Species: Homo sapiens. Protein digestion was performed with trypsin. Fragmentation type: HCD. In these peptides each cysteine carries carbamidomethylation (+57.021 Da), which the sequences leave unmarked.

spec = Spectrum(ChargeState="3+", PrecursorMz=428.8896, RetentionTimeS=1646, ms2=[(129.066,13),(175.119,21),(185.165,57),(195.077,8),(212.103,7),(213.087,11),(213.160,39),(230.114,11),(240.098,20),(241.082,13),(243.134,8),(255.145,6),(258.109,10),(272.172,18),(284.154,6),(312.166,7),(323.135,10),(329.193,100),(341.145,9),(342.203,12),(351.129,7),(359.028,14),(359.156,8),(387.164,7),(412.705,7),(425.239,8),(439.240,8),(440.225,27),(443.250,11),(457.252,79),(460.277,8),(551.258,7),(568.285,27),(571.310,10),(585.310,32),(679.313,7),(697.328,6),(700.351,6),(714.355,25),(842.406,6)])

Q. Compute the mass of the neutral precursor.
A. 1283.647 Da, i.e. (m/z − 1.00728) × 3.

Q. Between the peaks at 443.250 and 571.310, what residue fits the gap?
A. A difference of 128.060 is observed; it matches glutamine (Q), residue mass 128.059.

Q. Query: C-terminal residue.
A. Arginine, symbol R.

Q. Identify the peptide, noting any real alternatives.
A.
1. VLETQEQQGPR [0.99]

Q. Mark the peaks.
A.
  175.119 y1
  272.172 y2
  329.193 y3
  457.252 y4
  585.310 y5
  714.355 y6
  842.406 y7
  213.160 b2
  342.203 b3
  443.250 b4
  571.310 b5
  700.351 b6
  255.145 y2-NH3
  312.166 y3-NH3
  439.240 y4-H2O
  440.225 y4-NH3
  568.285 y5-NH3
  697.328 y6-NH3
  412.705 y7-H2O 2+
  425.239 b4-H2O
  185.165 a2
  212.103 int. TQ-H2O
  230.114 int. TQ
  240.098 int. QE-H2O
  243.134 int. LE
  258.109 int. QE
  341.145 int. ETQ-H2O
  359.156 int. ETQ

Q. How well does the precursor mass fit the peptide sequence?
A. That is an error of 0.0 ppm, since the calculated m/z is 428.8896.

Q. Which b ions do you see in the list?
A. b2, b3, b4, b5 and b6.

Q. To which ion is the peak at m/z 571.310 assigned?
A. That peak, m/z 571.310, is b5: the first 5 residues (VLETQ), charge 1+.